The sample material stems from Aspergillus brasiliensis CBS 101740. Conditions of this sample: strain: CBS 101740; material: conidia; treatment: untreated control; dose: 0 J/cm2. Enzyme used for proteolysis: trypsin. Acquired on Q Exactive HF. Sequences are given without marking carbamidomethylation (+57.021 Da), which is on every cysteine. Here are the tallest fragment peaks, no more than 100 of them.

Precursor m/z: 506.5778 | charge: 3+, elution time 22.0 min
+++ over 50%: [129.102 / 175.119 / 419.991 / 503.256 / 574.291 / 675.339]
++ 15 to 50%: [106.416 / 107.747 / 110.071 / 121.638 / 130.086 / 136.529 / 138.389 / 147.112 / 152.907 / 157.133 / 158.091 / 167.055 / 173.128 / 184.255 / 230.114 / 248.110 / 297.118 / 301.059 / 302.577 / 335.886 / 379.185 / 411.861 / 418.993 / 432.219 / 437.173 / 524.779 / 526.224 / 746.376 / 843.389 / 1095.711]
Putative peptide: EGQSAAIDATAAQER 90%
Chemical formula: C60H100N20O26 | Theoretical neutral mass: 1516.7118 Da | Mass error: -0.1 ppm | Cleavages seen: 6 of 14 | Protein match: Nephrocystin 3-like N-terminal domain-containing protein (ASPBRDRAFT_162737, A0A1L9U5M6) | Taxon: Aspergillus brasiliensis | Neutral mass: 1516.712 Da | Residues the ladder does not order: E1-D8, Q13-E14
Assignments: y1-NH3+ 158.09; y1+ 175.12; int. SAA 230.11; b3-H2O+ 297.12; y3+ 432.22; y4+ 503.26; b6-H2O+ 526.22; y5+ 574.29; y6+ 675.34; y7+ 746.38; b9+ 843.39